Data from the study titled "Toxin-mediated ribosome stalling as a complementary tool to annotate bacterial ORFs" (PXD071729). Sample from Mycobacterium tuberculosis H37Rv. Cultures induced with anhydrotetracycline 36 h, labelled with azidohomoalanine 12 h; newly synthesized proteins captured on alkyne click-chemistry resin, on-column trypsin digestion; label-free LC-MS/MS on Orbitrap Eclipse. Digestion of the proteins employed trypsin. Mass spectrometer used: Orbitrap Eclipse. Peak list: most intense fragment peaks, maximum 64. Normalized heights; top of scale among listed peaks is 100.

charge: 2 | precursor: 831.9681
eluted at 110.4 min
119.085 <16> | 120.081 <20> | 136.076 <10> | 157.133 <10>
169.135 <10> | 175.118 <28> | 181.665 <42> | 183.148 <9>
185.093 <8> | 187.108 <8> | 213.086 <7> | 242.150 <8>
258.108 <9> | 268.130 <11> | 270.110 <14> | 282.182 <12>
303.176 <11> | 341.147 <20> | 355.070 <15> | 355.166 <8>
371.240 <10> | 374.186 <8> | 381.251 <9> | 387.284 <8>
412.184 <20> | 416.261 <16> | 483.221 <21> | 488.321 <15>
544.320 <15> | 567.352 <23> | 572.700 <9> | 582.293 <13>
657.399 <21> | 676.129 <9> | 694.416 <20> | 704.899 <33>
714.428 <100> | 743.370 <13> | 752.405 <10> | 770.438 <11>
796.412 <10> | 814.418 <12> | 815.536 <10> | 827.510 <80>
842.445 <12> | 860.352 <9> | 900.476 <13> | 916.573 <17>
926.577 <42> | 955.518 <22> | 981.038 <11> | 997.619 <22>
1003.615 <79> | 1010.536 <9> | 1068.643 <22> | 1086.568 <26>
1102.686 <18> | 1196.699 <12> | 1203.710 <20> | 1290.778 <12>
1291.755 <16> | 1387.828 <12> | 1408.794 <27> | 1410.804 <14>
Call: TSSPSTVSTTLLSILR - near certain
Modified residues: none
Molecular formula: C71H127N19O26
Monoisotopic mass: 1661.9200 Da
Precursor mass error: +1.0 ppm
Explained intensity: 21%
Bonds covered: 9 of 15
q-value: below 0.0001
From protein: Acyl carrier protein MbtL (mbtL, P9WQF1)
Protein positions: 2-17
Peak assignments:
y1: 175.118
y4: 488.321
y7: 815.536
y8: 916.573
y9: 1003.615
y10: 1102.686
y11: 1203.710
y12: 1290.778
y13: 1387.828
y13(2+): 694.416
b3-H2O: 258.108
b4-H2O: 355.166